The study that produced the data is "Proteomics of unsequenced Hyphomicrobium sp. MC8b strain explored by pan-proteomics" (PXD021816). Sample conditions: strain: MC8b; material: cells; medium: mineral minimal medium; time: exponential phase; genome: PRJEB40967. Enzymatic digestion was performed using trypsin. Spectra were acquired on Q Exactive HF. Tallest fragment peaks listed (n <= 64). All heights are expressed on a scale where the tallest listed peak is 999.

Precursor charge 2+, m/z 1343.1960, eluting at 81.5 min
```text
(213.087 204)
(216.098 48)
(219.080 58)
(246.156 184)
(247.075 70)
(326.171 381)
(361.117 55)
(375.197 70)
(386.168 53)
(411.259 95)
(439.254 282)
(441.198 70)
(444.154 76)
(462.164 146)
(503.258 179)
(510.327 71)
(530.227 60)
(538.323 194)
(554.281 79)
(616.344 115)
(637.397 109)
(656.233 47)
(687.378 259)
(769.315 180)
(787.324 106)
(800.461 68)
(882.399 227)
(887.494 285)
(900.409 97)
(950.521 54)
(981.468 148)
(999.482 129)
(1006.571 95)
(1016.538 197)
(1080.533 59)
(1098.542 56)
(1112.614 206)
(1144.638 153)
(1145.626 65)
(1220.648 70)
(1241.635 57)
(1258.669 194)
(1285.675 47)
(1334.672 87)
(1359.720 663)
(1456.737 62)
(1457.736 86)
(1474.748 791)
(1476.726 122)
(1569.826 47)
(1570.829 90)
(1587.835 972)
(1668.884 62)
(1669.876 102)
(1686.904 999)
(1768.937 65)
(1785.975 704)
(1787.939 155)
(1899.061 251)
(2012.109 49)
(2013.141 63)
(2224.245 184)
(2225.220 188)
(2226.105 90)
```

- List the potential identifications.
  DMGGTPDLLVVIDTNKESIAIQEAR - almost certain

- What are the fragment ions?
  246.156: y2; 375.197: y3; 503.258: y4; 616.344: y5; 687.378: y6; 800.461: y7; 887.494: y8; 1016.538: y9; 1144.638: y10; 1258.669: y11; 1359.720: y12; 1474.748: y13; 1587.835: y14; 1686.904: y15; 1785.975: y16; 1899.061: y17; 1006.571: y18^2+; 1112.614: y20^2+; 1285.675: y24^2+; 247.075: b2; 361.117: b4; 462.164: b5; 787.324: b8; 900.409: b9; 999.482: b10; 1098.542: b11; 1241.635: y11-NH3; 1456.737: y13-H2O; 1457.736: y13-NH3; 1569.826: y14-H2O; 1668.884: y15-H2O; 1768.937: y16-NH3; 444.154: b5-H2O; 656.233: b7-H2O; 769.315: b8-H2O; 882.399: b9-H2O; 981.468: b10-H2O; 1080.533: b11-H2O; 219.080: a2; 1334.672: precursor-NH3^2+; 213.087: PD internal; 216.098: TN internal; 326.171: PDL internal; 439.254: PDLL internal; 538.323: PDLLV internal; 1669.876: y15-H2O M+1